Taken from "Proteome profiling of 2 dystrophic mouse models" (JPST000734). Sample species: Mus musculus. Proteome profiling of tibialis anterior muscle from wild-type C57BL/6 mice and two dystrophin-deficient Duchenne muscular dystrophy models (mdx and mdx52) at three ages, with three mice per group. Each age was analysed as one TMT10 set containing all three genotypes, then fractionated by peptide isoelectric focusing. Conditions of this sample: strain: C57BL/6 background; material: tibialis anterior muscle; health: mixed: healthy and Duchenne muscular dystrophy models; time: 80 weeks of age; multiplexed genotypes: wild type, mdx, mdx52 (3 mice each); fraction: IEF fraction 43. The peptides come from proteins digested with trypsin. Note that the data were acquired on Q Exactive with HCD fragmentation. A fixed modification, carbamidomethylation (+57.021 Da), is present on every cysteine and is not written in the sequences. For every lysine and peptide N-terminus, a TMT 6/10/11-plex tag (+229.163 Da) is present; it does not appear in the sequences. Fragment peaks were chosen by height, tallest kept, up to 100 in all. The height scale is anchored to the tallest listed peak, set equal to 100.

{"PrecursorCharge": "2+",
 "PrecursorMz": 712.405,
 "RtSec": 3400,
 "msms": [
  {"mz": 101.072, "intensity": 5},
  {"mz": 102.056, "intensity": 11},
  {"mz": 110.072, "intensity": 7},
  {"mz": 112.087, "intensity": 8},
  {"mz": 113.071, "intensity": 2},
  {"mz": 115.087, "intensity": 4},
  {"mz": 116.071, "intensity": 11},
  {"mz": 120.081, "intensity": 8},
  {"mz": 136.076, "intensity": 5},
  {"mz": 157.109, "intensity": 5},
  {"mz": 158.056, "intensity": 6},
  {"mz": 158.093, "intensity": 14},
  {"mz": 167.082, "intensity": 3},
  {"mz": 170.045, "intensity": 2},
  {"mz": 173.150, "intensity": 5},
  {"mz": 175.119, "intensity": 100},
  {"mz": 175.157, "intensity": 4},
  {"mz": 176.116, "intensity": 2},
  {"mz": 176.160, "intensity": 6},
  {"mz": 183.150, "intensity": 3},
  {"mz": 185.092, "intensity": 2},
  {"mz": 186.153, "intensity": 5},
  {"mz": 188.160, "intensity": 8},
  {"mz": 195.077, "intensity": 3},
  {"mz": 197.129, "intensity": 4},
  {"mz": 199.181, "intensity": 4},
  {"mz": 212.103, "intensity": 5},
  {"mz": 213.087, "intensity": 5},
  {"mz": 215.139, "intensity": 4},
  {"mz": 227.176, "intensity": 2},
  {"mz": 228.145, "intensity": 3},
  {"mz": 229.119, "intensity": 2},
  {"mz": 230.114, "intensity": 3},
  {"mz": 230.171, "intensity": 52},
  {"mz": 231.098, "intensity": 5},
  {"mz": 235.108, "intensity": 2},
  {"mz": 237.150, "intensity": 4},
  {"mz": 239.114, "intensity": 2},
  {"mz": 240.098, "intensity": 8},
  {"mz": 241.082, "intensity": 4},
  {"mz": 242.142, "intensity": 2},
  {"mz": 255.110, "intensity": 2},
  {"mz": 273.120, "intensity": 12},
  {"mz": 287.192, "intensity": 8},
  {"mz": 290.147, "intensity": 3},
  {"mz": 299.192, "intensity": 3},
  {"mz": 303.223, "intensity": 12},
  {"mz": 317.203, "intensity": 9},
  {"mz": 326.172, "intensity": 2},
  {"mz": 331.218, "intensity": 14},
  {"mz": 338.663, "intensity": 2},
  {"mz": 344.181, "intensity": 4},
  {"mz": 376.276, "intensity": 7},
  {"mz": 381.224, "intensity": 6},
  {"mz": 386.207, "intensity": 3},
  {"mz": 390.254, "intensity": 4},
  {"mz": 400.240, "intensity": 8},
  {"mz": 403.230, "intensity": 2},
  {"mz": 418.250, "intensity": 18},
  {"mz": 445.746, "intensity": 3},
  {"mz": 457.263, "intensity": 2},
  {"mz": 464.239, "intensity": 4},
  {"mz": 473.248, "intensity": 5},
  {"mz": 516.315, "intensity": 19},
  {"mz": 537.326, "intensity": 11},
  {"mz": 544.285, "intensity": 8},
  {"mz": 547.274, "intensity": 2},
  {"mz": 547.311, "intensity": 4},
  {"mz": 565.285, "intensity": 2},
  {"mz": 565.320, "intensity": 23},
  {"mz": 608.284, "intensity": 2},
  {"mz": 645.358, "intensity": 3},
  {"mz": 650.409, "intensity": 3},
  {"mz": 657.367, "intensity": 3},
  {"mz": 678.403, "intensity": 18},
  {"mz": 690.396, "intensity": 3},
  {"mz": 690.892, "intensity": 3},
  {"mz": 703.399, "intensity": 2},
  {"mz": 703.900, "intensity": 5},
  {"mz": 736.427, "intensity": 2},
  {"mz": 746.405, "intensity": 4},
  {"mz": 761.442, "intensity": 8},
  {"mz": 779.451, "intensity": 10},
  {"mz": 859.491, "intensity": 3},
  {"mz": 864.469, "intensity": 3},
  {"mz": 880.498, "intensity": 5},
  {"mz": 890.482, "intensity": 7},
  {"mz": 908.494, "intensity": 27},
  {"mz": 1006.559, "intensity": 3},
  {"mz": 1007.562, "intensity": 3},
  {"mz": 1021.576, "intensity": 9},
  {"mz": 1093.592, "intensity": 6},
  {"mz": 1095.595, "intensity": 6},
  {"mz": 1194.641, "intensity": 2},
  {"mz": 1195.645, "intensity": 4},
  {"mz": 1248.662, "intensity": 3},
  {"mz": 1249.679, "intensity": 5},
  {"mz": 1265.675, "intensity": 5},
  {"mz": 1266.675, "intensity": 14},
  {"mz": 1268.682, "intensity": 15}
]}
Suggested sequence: TSFLTELIDR
Probability: 0.99
Backbone bonds with an ion: 9 of 9; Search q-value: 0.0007; Neutral mass: 1422.795 Da
Assigned peaks: 102.056 is E immonium | 112.087 is R-17 immonium | 120.081 is F immonium | 157.109 is y(1)-18 | 158.093 is y(1)-17 | 175.119 is y(1) | 197.129 is int(LT-18) | 199.181 is int(LI-28) | 213.087 is int(TE-18) | 215.139 is int(LT) | 227.176 is int(LI) | 229.119 is int(ID) | 230.171 is whole tag | 231.098 is int(TE) | 235.108 is int(SF) | 273.120 is y(2)-17 | 290.147 is y(2) | 303.223 is a(1) | 326.172 is int(LTE-18) | 331.218 is b(1) | 344.181 is int(LTE) | 386.207 is y(3)-17 | 390.254 is a(2) | 400.240 is b(2)-18 | 403.230 is y(3) | 418.250 is b(2) | 457.263 is int(LTEL) | 516.315 is y(4) | 537.326 is a(3) | 547.311 is b(3)-18 | 565.320 is b(3) | 645.358 is y(5) | 650.409 is a(4) | 678.403 is b(4) | 703.399 is parent-18(2+) | 746.405 is y(6) | 761.442 is b(5)-18 | 779.451 is b(5) | 859.491 is y(7) | 880.498 is a(6) | 890.482 is b(6)-18 | 908.494 is b(6) | 1006.559 is y(8) | 1007.562 is y(8) iso1 | 1021.576 is b(7) | 1093.592 is y(9) | 1249.679 is b(9)